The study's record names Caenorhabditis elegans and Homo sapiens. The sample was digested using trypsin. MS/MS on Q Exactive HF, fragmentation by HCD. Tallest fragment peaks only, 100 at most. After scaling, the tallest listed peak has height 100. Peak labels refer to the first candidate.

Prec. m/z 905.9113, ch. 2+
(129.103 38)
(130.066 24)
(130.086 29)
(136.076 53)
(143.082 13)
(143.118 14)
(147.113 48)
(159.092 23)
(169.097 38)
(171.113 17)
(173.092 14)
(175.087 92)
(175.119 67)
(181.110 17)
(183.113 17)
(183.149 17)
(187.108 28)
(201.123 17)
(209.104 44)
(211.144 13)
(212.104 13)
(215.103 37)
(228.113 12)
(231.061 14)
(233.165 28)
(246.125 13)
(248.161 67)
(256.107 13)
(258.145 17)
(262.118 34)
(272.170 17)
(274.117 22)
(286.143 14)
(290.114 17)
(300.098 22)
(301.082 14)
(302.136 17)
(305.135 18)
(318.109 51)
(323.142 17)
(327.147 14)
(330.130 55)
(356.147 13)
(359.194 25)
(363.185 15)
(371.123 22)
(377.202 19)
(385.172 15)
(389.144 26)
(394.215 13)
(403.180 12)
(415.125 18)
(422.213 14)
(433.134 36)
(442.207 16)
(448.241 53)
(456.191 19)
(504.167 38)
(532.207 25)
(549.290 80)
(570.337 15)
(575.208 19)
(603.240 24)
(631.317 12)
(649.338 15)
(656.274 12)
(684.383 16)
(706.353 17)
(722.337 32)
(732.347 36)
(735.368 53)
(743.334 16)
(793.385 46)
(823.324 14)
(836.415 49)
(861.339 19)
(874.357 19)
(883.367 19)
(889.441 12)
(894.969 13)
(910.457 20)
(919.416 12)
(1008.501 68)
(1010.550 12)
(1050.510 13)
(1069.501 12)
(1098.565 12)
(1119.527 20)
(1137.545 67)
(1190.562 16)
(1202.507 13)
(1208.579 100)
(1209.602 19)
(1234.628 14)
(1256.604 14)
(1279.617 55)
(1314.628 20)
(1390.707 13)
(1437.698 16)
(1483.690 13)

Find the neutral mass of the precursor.
It is 1809.808 Da, since (m/z − 1.00728) × 2 gives that value.

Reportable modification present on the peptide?
Yes, the peptide has oxidation on W4.

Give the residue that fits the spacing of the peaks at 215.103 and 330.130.
gap=115.027; residue=aspartate (D); residue mass=115.027

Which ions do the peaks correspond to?
mz,ion
147.113,y1
248.161,y2
377.202,y3
448.241,y4
549.290,y5
735.368,y6
836.415,y7
1008.501,y9
1137.545,y10
1208.579,y11
1279.617,y12
215.103,b2
330.130,b3
532.207,b4
603.240,b5
129.103,y1-18
130.086,y1-17
359.194,y3-18
889.441,y8-18
1119.527,y10-18
1190.562,y11-18
732.347,y13-18^2+
656.274,b6-18
187.108,a2
302.136,a3
389.144,internal DW[Oxidation]A
403.180,internal ETAT
433.134,internal DDW[Oxidation]
159.092,immonium W

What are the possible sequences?
VDDW[Oxidation]AAETATWTAETK
Estimated confidence: highly likely